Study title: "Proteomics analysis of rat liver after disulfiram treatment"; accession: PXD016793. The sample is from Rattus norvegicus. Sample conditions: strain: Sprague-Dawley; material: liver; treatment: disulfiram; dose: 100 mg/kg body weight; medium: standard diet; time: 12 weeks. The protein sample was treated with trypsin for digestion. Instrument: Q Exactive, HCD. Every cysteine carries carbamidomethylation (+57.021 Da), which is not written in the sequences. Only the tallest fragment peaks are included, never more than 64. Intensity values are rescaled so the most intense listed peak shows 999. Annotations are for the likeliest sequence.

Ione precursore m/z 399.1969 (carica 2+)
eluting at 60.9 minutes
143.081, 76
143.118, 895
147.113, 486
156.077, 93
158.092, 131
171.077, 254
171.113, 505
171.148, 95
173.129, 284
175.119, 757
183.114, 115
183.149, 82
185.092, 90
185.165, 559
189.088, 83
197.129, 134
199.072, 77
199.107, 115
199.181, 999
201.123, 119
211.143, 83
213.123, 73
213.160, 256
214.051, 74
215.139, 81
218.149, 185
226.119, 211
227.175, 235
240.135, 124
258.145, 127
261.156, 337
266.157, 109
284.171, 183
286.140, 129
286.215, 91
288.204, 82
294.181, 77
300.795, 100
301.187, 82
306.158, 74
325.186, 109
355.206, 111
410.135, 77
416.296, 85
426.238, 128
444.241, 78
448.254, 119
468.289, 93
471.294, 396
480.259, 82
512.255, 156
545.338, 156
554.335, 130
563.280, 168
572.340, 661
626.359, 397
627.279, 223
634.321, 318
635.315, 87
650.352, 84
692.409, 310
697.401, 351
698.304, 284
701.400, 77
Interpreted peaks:
143.118  a2
147.113  y1
171.113  b2
201.123  y2-NH3
218.149  y2
258.145  a3
286.140  b3
301.187  y3-CH4SO
448.254  y4-CH4SO
512.255  y4
563.280  y5-CH4SO
627.279  y5
634.321  y6-CH4SO
Match: VADFM(ox)AK
ID confidence: secure, 98%
Modified residues: oxidation on M5 | Theoretical neutral mass: 796.3789 Da | Precursor neutral mass: 796.379 Da | Peptide ends: one end was not made by the enzyme | Order taken from the database: V1-A2, F4-M5